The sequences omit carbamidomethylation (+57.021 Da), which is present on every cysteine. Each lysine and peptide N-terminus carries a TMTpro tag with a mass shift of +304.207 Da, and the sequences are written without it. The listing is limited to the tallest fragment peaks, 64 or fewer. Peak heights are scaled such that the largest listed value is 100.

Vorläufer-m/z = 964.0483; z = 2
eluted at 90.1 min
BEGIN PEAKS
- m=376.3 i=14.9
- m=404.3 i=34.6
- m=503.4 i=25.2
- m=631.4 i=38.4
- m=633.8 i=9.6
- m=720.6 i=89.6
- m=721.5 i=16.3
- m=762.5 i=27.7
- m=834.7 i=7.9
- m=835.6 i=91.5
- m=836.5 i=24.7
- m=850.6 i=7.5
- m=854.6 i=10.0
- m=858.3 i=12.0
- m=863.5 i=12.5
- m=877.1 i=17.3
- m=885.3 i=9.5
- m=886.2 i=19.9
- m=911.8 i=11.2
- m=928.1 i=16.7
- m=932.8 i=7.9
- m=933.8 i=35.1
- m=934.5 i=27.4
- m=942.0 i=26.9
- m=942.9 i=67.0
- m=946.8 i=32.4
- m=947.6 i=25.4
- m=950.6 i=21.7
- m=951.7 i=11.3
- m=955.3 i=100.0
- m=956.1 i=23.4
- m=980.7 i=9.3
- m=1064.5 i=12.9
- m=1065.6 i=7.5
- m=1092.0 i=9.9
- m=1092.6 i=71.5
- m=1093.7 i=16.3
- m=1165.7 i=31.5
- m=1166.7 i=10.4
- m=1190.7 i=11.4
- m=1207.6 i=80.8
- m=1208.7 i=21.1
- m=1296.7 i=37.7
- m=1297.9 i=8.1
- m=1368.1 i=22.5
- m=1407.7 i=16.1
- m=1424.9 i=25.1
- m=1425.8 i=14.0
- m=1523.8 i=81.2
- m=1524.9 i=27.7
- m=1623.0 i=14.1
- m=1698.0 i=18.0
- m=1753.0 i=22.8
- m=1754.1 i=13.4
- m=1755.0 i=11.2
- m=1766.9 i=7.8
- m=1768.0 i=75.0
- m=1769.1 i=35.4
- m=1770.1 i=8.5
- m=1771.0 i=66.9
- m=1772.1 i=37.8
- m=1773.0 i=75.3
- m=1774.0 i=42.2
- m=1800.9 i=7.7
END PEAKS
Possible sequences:
#1 VVQMTNDDIKR [99%]
Molecular formula: C70[13C]14H145N19[15N]4O25S
Cleavages seen: 9 of 10
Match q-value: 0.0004
Assigned peaks: 376.3 [a1], 404.3 [b1], 503.4 [b2], 631.4 [b3], 720.6 [y3], 721.5 [y3 13C], 762.5 [b4], 835.6 [y4], 836.5 [y4 13C], 863.5 [b5], 877.1 [b10++], 950.6 [y5], 951.7 [y5 13C], 955.3 [precursor-H2O++], 1064.5 [y6 or a7], 1092.6 [b7], 1093.7 [b7 13C], 1165.7 [y7], 1166.7 [y7 13C], 1190.7 [b8-NH3], 1207.6 [b8], 1208.7 [b8 13C], 1296.7 [y8], 1297.9 [y8 13C], 1407.7 [y9-NH3], 1424.9 [y9], 1425.8 [y9 13C], 1523.8 [y10], 1524.9 [y10 13C], 1753.0 [b10], 1754.1 [b10 13C]

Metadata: The sample analysed here came from Homo sapiens. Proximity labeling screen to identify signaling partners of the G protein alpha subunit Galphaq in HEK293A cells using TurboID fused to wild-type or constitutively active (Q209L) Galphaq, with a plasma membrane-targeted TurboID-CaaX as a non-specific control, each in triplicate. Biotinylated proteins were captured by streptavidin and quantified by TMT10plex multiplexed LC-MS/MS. The sample: strain: HEK293A; material: cells; extract: streptavidin pulldown of biotinylated proteins; multiplexed conditions: Galphaq(Q209L)-TurboID, Galphaq(wild type)-TurboID, TurboID-CaaX control. The peptides come from proteins digested with trypsin. Spectra were recorded on Orbitrap Fusion using CID fragmentation. Low-resolution MS/MS; allow 0.5 m/z on fragment masses.